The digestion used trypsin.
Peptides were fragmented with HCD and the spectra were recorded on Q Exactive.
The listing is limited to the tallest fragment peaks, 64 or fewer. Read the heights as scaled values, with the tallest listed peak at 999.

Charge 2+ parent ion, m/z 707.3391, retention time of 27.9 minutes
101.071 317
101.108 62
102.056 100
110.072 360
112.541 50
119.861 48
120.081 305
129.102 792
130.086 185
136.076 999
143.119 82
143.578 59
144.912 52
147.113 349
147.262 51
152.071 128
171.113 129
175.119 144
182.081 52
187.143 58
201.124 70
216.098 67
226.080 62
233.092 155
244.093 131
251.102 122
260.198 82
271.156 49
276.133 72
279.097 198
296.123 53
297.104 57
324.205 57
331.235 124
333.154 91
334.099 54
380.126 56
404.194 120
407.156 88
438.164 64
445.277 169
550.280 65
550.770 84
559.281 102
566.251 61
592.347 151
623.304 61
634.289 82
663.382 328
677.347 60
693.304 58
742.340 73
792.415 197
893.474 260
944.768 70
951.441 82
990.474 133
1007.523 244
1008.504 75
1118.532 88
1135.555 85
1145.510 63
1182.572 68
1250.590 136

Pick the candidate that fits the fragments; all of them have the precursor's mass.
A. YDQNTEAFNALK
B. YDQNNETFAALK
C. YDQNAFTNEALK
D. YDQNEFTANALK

Best fit: A
Match counts for b and y ions: 13 for A, 9 for B, 9 for C and 10 for D.

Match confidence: confident
Matched peaks:
147.113: y(1)
260.198: y(2)
331.235: y(3)
445.277: y(4)
592.347: y(5)
663.382: y(6)
792.415: y(7)
893.474: y(8)
1007.523: y(9)
1135.555: y(10)
1250.590: y(11)
279.097: b(2)
407.156: b(3)
129.102: y(1)-H2O
130.086: y(1)-NH3
990.474: y(9)-NH3
1118.532: y(10)-NH3
559.281: y(10)-H2O^2
251.102: a(2)
216.098: int(NT)
244.093: int(DQ)
333.154: int(AFN)
404.194: int(AFNA)
101.071: imm(Q)
101.108: imm(K)
102.056: imm(E)
120.081: imm(F)
136.076: imm(Y)